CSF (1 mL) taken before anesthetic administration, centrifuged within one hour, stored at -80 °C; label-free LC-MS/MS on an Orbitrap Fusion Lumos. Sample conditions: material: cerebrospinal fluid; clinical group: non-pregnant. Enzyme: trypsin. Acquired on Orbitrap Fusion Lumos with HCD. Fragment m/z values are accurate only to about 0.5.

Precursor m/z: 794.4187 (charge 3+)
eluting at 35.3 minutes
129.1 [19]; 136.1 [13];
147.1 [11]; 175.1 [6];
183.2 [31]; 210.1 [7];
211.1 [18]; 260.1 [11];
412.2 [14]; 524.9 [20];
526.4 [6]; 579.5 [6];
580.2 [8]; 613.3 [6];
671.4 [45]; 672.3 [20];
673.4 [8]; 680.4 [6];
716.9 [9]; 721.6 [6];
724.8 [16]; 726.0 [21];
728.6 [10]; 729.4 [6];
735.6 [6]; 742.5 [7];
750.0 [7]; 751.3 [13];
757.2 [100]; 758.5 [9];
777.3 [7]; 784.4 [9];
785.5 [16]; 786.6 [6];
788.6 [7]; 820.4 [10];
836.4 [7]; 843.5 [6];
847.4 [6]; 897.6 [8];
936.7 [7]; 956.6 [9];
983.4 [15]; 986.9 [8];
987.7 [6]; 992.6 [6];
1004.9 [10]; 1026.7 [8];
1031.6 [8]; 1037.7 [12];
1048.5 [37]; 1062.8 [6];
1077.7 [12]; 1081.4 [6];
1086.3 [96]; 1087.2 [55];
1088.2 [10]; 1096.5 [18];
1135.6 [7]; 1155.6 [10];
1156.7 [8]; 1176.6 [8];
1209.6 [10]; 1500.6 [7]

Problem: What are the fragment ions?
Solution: y1 at 147.1 | y2 at 260.1 | y6 at 671.4 | y7 at 784.4 | y8 at 897.6 | y9 at 1026.7 | y10 at 1155.6 | y16++ at 936.7 | y17++ at 986.9 | y18++ at 1037.7 | y19++ at 1086.3 | y20+++ at 757.2 | b2 at 211.1 | y1-H2O at 129.1 | b10-NH3 at 1081.4 | b11-NH3 at 1209.6 | a2 at 183.2 | precursor-H2O+++ at 788.6 | y6 isotope at 672.3 | y10 isotope at 1156.7

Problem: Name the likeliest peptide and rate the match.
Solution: LPPTTTCQQQKEELLPAQDIK
Chance of being right: 99%

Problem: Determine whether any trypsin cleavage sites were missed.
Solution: 1, on the C-terminal side of K11.